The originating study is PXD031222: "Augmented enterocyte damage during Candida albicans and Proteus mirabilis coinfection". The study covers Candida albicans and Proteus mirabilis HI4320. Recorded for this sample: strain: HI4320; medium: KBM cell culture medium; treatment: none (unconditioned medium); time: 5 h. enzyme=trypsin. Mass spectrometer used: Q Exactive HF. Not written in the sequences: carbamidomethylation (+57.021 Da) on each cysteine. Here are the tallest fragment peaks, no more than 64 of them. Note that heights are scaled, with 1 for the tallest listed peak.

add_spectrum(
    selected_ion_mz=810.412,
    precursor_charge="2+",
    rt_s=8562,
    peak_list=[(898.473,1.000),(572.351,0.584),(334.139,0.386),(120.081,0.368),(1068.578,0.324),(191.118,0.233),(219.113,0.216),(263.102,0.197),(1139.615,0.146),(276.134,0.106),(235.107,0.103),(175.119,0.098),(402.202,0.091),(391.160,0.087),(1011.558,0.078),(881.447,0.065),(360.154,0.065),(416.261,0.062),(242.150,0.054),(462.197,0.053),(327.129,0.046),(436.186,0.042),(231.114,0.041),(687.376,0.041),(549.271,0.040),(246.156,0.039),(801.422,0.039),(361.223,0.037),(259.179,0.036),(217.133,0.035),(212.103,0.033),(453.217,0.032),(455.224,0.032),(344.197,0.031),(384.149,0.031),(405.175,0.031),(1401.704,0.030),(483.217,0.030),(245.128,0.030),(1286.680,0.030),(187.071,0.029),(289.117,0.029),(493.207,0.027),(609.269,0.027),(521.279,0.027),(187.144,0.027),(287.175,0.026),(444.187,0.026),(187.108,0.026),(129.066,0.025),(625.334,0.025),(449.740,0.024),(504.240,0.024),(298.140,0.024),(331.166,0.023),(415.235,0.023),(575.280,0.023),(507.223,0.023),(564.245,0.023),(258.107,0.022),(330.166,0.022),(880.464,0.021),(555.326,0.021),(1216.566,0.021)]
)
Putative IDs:
1. AFDFAGLPNDGVGLAR [confident]
PTMs: none; Chemical formula: C73H110N20O22; Theoretical neutral mass: 1618.8104 Da; Bond coverage: 12 of 15; Source protein: Phosphoenolpyruvate synthase (ppsA, B4EX56); Position in protein: 497-512; Taxon: Proteus mirabilis; Stretches of unproven order: A1-F2, G11-V12, G13-L14
Peak assignments:
120.08  Imm-F
129.07  int. AG
175.12  y1
191.12  a2
212.10  int. PN
219.11  b2
235.11  int. FD-CO
242.15  int. AGL
246.16  y2
263.10  int. FD
276.13  int. FAG
327.13  int. PND
334.14  b3
384.15  int. PNDG
391.16  int. DFAG
416.26  y4
449.74  y9++
483.22  int. PNDGV
555.33  y6-NH3
572.35  y6
609.27  b6
687.38  y7
801.42  y8
880.46  y9-H2O
881.45  y9-NH3
898.47  y9
1011.56  y10
1068.58  y11
1139.62  y12
1286.68  y13
1401.70  y14